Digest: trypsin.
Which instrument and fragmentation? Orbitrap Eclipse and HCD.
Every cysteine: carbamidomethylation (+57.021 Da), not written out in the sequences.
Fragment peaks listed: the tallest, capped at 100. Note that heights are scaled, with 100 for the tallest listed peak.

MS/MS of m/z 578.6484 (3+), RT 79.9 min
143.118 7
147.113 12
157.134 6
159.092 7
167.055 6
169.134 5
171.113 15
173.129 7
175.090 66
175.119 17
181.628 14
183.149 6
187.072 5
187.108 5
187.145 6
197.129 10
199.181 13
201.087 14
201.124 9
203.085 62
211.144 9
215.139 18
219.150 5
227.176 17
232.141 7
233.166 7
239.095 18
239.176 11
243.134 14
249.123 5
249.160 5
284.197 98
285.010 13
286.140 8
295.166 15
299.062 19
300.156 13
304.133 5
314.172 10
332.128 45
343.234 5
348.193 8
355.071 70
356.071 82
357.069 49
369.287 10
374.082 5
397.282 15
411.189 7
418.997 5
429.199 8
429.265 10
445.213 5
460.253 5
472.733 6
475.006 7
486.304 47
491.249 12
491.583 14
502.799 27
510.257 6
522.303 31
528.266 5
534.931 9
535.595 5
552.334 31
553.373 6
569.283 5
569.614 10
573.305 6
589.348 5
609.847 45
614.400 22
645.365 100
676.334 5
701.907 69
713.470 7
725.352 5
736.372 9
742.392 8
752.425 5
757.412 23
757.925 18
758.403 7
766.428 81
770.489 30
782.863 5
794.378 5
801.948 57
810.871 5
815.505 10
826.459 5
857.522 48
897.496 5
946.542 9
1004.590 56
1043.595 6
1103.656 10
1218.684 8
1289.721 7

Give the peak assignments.
y1 +R: 175.12
y4 +PLT: 486.30
y5 +K: 614.40
y6 +V: 713.47
y7 +G: 770.49
y8 +S: 857.52
y8^2: 429.27
y9 +F: 1004.59
y9^2: 502.80
y10 +V: 1103.66
y10^2: 552.33
y11 +D: 1218.68
y11^2: 609.85
y12 +A: 1289.72
y12^2: 645.37
y13^2 +L: 701.91
y14^2 +E: 766.43
y15^2 +A: 801.95
b2 +MA: 203.09
b3 +E: 332.13
b4 +L: 445.21
a2: 175.09
a3: 304.13
internal-PL-28: 183.15
internal-AD: 187.07
internal-LT-28: 187.15
internal-LT-18: 197.13
internal-AE: 201.09
internal-PL: 211.14
internal-LT: 215.14
internal-EL: 243.13
internal-ADV: 286.14
internal-LAD: 300.16
internal-AEL: 314.17
internal-ELAD: 429.20

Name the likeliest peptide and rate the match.
MAELADVFSGVKPLTR
Reliability: confident

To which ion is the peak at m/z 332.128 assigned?
mz=332.128; ion=b3; description=the first 3 residues (MAE), charge 1+

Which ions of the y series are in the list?
y1, y4, y5, y6, y7, y8, y9, y10, y11, y12, y13, y14 and y15.

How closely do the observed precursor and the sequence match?
+3.0 ppm, based on a calculated m/z of 578.6467.